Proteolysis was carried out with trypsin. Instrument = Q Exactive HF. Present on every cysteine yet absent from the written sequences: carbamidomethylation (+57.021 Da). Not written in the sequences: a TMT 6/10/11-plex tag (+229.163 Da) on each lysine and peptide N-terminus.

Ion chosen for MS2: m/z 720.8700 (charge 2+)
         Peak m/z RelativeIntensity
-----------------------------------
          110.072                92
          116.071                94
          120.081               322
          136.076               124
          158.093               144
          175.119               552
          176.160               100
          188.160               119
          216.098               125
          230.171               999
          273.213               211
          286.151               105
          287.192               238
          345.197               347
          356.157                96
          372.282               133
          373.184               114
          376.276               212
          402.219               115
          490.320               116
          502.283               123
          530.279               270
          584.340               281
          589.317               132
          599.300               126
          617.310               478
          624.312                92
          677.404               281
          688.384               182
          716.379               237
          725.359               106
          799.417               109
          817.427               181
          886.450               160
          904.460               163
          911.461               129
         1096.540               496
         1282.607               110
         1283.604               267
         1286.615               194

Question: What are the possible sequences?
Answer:
  DGQSVTSFSQR [99%]

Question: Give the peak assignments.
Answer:
- 175.12: y1
- 624.31: y5
- 725.36: y6
- 911.46: y8
- 1096.54: y10
- 345.20: b1
- 402.22: b2
- 530.28: b3
- 617.31: b4
- 716.38: b5
- 817.43: b6
- 904.46: b7
- 158.09: y1-NH3
- 286.15: y2-NH3
- 373.18: y3-NH3
- 599.30: b4-H2O
- 799.42: b6-H2O
- 886.45: b7-H2O
- 502.28: a3
- 589.32: a4
- 688.38: a5
- 216.10: int(QS)
- 120.08: imm(F)
- 230.17: whole tag